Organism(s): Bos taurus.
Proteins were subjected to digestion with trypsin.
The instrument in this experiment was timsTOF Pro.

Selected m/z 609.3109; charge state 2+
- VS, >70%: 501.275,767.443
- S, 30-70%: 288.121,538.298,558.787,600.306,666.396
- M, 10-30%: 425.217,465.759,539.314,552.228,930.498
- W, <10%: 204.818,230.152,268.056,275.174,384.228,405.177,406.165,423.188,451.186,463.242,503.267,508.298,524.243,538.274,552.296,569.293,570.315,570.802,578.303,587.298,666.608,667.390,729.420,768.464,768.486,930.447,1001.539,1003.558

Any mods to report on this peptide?
The answer is no.

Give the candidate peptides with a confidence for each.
{"TDAYTKIYSR": "99%"}

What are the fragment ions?
425.22 = y3 +YSR, 538.30 = y4 +I, 666.40 = y5 +K, 767.44 = y6 +T, 384.23 = y6 2+, 930.50 = y7 +Y, 465.76 = y7 2+, 1001.54 = y8 +A, 501.28 = y8 2+, 558.79 = y9 2+ +D, 288.12 = b3 +TDA, 451.19 = b4 +Y, 552.23 = b5 +T, 423.19 = a4, 600.31 = parent-H2O 2+, 230.15 = int TK

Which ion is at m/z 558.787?
Identity of m/z 558.787: y9 2+ - the last 9 residues (DAYTKIYSR), charge 2+.